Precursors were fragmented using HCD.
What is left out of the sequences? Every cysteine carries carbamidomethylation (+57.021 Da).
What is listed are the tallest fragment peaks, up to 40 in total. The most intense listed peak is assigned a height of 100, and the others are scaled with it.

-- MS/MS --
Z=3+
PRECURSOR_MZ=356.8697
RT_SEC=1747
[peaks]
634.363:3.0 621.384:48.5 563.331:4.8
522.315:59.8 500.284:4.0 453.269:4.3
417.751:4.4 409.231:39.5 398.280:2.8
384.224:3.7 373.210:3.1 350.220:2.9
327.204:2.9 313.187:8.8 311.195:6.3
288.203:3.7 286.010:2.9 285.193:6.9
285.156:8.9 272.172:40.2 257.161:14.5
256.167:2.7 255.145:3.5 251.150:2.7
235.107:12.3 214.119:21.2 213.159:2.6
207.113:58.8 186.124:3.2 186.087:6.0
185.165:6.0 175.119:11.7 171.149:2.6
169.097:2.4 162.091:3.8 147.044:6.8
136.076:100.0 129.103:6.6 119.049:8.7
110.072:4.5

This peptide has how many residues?
Number of residues: 10.

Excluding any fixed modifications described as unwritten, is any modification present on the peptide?
Negative.

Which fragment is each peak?
175.119 is y1+; 272.172 is y2+; 409.231 is y3+; 522.315 is y4+; 621.384 is y5+; 311.195 is y5++; 417.751 is y8++; 453.269 is y9++; 235.107 is b2+; 255.145 is y2-NH3+; 207.113 is a2+; 185.165 is internal VL-CO; 186.087 is internal AGG; 213.159 is internal VL; 214.119 is internal GGV; 251.150 is internal LH; 256.167 is internal GVV; 285.156 is internal AGGV; 313.187 is internal GGVV; 350.220 is internal VLH; 110.072 is imm(H); 136.076 is imm(Y)

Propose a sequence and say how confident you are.
YAGGVVLHPR (99%)

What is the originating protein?
Disintegrin and metalloproteinase domain-containing protein 2 (ADAM2, Q99965), residues 291 to 300.

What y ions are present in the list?
y1, y2, y3, y4, y5, y8 and y9.

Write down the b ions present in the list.
b2.

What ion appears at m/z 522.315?
m/z 522.315 = y4+; the last 4 residues (LHPR), charge 1+.